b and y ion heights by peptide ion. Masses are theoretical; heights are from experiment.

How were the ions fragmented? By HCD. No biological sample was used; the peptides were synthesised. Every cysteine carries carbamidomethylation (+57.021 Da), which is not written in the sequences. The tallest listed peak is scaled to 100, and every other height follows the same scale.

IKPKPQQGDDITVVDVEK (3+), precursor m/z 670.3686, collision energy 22
x=242.186 y=26 [b2]
x=554.293 y=4 [b10 2+]
x=589.319 y=2 [y5]
x=610.835 y=9 [b11 2+]
x=661.359 y=4 [b12 2+]
x=688.388 y=2 [y6]
x=771.886 y=7 [y14 2+]
x=789.435 y=9 [y7]
x=884.460 y=100 [y16 2+]

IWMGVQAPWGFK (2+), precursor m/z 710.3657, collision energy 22
x=147.113 y=4 [y1]
x=294.181 y=2 [y2]
x=300.171 y=100 [b2]
x=351.203 y=5 [y3]
x=431.211 y=17 [b3]
x=488.233 y=9 [b4]
x=537.282 y=1 [y4]
x=560.784 y=21 [y10 2+]
x=587.301 y=22 [b5]
x=634.335 y=25 [y5]
x=653.824 y=27 [y11 2+]
x=705.372 y=28 [y6]
x=715.360 y=12 [b6]
x=786.397 y=13 [b7]
x=833.430 y=44 [y7]
x=932.499 y=10 [y8]
x=989.520 y=60 [y9]
x=1069.529 y=2 [b9]
x=1120.561 y=99 [y10]
x=1273.619 y=4 [b11]
x=1306.640 y=2 [y11]

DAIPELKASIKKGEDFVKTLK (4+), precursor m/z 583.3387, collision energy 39
x=147.113 y=100 [y1]
x=187.071 y=82 [b2]
x=260.197 y=44 [y2]
x=300.155 y=17 [b3]
x=361.245 y=37 [y3]
x=489.340 y=28 [y4]
x=518.787 y=9 [y9 2+]
x=564.673 y=8 [y15 3+]
x=582.835 y=33 [y10 2+]
x=583.843 y=25 [b11 2+]
x=588.408 y=10 [y5]
x=602.368 y=6 [y16 3+]
x=646.882 y=14 [y11 2+]
x=677.733 y=78 [y18 3+]
x=703.424 y=7 [y12 2+]
x=735.476 y=16 [y6]
x=746.940 y=18 [y13 2+]
x=782.459 y=36 [y14 2+]
x=798.436 y=7 [b15 2+]
x=846.506 y=26 [y15 2+]
x=850.503 y=13 [y7]
x=903.048 y=38 [y16 2+]
x=967.570 y=16 [y17 2+]
x=1036.567 y=39 [y9]
x=1164.662 y=11 [y10]

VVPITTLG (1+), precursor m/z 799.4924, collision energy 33
x=189.123 y=27 [y2]
x=199.144 y=19 [b2]
x=290.171 y=6 [y3]
x=296.197 y=36 [b3]
x=391.219 y=22 [y4]
x=601.356 y=100 [y6]
x=611.376 y=7 [b6]

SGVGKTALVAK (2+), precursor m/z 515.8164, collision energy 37
x=145.061 y=19 [b2]
x=147.113 y=85 [y1]
x=218.150 y=100 [y2]
x=244.129 y=16 [b3]
x=301.151 y=7 [b4]
x=317.218 y=27 [y3]
x=357.711 y=3 [b8 2+]
x=365.745 y=5 [y7 2+]
x=394.255 y=22 [y8 2+]
x=429.246 y=12 [b5]
x=430.302 y=15 [y4]
x=443.790 y=14 [y9 2+]
x=472.300 y=19 [y10 2+]
x=501.340 y=19 [y5]
x=530.293 y=12 [b6]
x=601.330 y=33 [b7]
x=602.387 y=61 [y6]
x=714.414 y=62 [b8]
x=730.482 y=15 [y7]
x=787.504 y=72 [y8]
x=813.483 y=17 [b9]
x=884.520 y=3 [b10]
x=886.572 y=4 [y9]

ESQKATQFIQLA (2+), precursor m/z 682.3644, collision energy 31
x=203.139 y=83 [y2]
x=217.082 y=5 [b2]
x=331.198 y=38 [y3]
x=345.140 y=5 [b3]
x=387.193 y=12 [b7 2+]
x=444.282 y=5 [y4]
x=460.727 y=62 [b8 2+]
x=473.235 y=9 [b4]
x=517.269 y=31 [b9 2+]
x=544.273 y=24 [b5]
x=581.299 y=17 [b10 2+]
x=637.841 y=14 [b11 2+]
x=645.320 y=16 [b6]
x=773.379 y=53 [b7]
x=920.447 y=100 [b8]
x=1033.531 y=53 [b9]
x=1161.590 y=38 [b10]

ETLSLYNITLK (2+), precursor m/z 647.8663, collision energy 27
x=147.113 y=8 [y1]
x=231.098 y=21 [b2]
x=260.197 y=7 [y2]
x=344.182 y=5 [b3]
x=361.245 y=19 [y3]
x=431.214 y=5 [b4]
x=432.763 y=3 [y7 2+]
x=474.329 y=7 [y4]
x=476.279 y=4 [y8 2+]
x=532.821 y=8 [y9 2+]
x=544.298 y=2 [b5]
x=588.372 y=27 [y5]
x=751.435 y=100 [y6]
x=864.519 y=42 [y7]
x=951.551 y=76 [y8]
x=1064.635 y=27 [y9]

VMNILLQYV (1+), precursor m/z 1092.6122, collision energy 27
x=345.159 y=36 [b3]
x=458.243 y=66 [b4]
x=571.327 y=100 [b5]
x=684.411 y=55 [b6]
x=812.470 y=56 [b7]
x=975.533 y=49 [b8]

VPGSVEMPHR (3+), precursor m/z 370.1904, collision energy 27
x=175.119 y=20 [y1]
x=197.128 y=5 [b2]
x=205.119 y=27 [y3 2+]
x=270.639 y=6 [y4 2+]
x=312.178 y=11 [y2]
x=341.182 y=12 [b4]
x=384.695 y=6 [y6 2+]
x=409.231 y=100 [y3]
x=428.211 y=5 [y7 2+]
x=456.721 y=12 [y8 2+]
x=505.248 y=25 [y9 2+]
x=540.271 y=25 [y4]
x=569.293 y=6 [b6]
x=669.314 y=33 [y5]
x=768.382 y=8 [y6]
x=855.414 y=9 [y7]
x=912.436 y=17 [y8]

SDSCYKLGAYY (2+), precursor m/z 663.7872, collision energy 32
x=182.081 y=100 [y1]
x=203.066 y=56 [b2]
x=290.098 y=13 [b3]
x=345.145 y=55 [y2]
x=450.129 y=14 [b4]
x=586.287 y=4 [y5]
x=613.192 y=13 [b5]
x=714.382 y=38 [y6]
x=741.287 y=4 [b6]
x=854.371 y=9 [b7]
x=877.445 y=36 [y7]
x=911.393 y=13 [b8]
x=982.430 y=41 [b9]
x=1037.476 y=10 [y8]
x=1124.508 y=13 [y9]
x=1145.493 y=7 [b10]

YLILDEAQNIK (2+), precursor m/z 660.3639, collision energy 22
x=147.113 y=8 [y1]
x=260.197 y=3 [y2]
x=277.155 y=100 [b2]
x=374.240 y=10 [y3]
x=390.239 y=49 [b3]
x=465.748 y=2 [y8 2+]
x=502.298 y=7 [y4]
x=503.323 y=12 [b4]
x=522.290 y=28 [y9 2+]
x=573.336 y=12 [y5]
x=578.832 y=4 [y10 2+]
x=618.350 y=6 [b5]
x=702.378 y=15 [y6]
x=747.392 y=3 [b6]
x=817.405 y=56 [y7]
x=930.489 y=70 [y8]
x=946.488 y=3 [b8]
x=1043.573 y=57 [y9]
x=1060.531 y=2 [b9]
x=1156.657 y=3 [y10]
x=1173.615 y=4 [b10]

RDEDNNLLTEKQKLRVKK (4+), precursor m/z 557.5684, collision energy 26
x=147.113 y=8 [y1]
x=272.135 y=2 [b2]
x=275.208 y=1 [y2]
x=315.628 y=1 [b5 2+]
x=343.241 y=2 [y8 3+]
x=372.649 y=20 [b6 2+]
x=401.178 y=3 [b3]
x=419.938 y=5 [y10 3+]
x=429.191 y=10 [b7 2+]
x=450.311 y=1 [y7 2+]
x=457.633 y=11 [y11 3+]
x=485.733 y=1 [b8 2+]
x=495.328 y=4 [y12 3+]
x=514.359 y=6 [y8 2+]
x=516.205 y=8 [b4]
x=530.377 y=1 [y4]
x=571.356 y=2 [y14 3+]
x=578.880 y=10 [y9 2+]
x=629.404 y=78 [y10 2+]
x=630.248 y=19 [b5]
x=643.461 y=1 [y5]
x=651.689 y=1 [b16 3+]
x=685.946 y=100 [y11 2+]
x=694.387 y=19 [b17 3+]
x=742.488 y=12 [y12 2+]
x=744.291 y=58 [b6]
x=799.509 y=2 [y13 2+]
x=857.375 y=15 [b7]
x=899.615 y=1 [y7]
x=970.459 y=1 [b8]